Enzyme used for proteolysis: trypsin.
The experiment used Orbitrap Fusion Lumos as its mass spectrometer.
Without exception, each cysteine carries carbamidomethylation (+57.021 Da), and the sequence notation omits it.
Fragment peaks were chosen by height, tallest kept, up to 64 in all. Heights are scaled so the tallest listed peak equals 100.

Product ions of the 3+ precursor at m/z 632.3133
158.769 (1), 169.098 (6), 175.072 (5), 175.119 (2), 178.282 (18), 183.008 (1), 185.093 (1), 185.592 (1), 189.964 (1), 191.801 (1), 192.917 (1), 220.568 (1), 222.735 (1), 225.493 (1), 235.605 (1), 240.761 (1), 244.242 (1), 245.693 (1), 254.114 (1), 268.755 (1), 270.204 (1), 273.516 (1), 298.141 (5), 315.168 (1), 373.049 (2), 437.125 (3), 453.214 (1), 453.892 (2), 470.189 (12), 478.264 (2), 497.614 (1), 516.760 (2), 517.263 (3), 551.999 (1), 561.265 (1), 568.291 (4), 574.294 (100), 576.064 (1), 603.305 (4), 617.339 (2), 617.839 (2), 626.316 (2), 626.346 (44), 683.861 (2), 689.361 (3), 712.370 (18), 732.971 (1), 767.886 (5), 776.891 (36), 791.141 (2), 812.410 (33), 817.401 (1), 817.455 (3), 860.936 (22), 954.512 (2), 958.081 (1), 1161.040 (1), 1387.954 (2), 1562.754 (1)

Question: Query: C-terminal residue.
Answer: R (arginine).

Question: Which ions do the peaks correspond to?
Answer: 175.119 -> y(1)+ +R, 561.265 -> y(4)+ +EQE, 689.361 -> y(5)+ +K, 817.455 -> y(6)+ +K, 954.512 -> y(7)+ +H, 626.346 -> y(10)++ +PTV, 683.861 -> y(11)++ +D, 712.370 -> y(12)++ +G, 776.891 -> y(13)++ +E, 812.410 -> y(14)++ +A, 860.936 -> y(15)++ +P, 574.294 -> y(15)+++, 603.305 -> y(16)+++ +S, 175.072 -> b(2)+ +SS, 617.339 -> y(10)-H2O++, 617.839 -> y(10)-NH3++, 767.886 -> y(13)-H2O++, 254.114 -> b(3)-H2O+, 626.316 -> precursor-H2O+++, 169.098 -> internal-PA, 185.093 -> internal-SP, 298.141 -> internal-PAE, 470.189 -> internal-PAEGD

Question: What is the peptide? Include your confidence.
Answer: SSPAEGDPTVHKKEQER, probability 99%